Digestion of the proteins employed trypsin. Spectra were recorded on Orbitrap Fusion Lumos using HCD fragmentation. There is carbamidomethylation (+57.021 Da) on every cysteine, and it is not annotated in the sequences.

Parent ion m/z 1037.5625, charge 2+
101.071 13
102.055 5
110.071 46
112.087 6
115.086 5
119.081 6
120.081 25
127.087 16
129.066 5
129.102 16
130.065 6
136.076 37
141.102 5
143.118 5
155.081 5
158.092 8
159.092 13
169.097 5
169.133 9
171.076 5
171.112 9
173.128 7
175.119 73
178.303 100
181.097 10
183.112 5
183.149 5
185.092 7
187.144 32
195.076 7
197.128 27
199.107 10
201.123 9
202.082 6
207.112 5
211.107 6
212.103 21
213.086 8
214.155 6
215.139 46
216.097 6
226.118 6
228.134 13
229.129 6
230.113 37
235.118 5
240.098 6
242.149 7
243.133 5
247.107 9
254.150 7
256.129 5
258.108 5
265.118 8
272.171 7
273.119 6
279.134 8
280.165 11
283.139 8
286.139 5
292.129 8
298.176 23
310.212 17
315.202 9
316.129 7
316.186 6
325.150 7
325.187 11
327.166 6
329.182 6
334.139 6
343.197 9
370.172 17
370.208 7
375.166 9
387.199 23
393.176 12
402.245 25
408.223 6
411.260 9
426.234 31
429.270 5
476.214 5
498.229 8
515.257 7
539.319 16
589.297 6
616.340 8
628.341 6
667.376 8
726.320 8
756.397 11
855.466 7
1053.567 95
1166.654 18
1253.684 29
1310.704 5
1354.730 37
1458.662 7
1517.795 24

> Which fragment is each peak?
y_9 1053.567; y_1 175.119; b_2 215.139; int(TQ) 230.113; y_12 1354.730; Imm-Y 136.076; a_2 187.144; int(PTVQ) 426.234; y_11 1253.684; b_2-18 197.128; y_13 1517.795; y_3 387.199; int(SLP) 298.176; int(TQ-18) 212.103; y_10 1166.654; y_3-17 370.172; b_3-18 310.212; b_5-18 539.319; int(VQ) 228.134; Imm-Q 101.071; int(TQY) 393.176; int(SLP-18) 280.165; y_6 756.397; int(ITQ-18) 325.187; int(PT) 199.107; int(PT-18) 181.097; int(ITQ) 343.197; int(PT-28) 171.112; int(SL) 201.123; int(YT-18) 247.107; int(TQY-18) 375.166; b_4-18 411.260; y_1-17 158.092; y_4-17 498.229; int(PD) 213.086; int(YT) 265.118; int(PTVQIQ) 667.376; int(QY) 292.129; y_4 515.257; int(QI) 242.149; y_7 855.466; int(SL-28) 173.128; int(PD-28) 185.092; int(QIQ) 370.208; y_2-17 273.119; int(TVQ) 329.182; int(QI-28) 214.155; int(TIT) 316.186; int(QP) 226.118; Imm-R-17 112.087; y_5 628.341; b_4 429.270; int(SL-18) 183.112

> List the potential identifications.
* ITITQYTSLPTVQIQPDR, 99%

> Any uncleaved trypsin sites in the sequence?
The peptide contains none.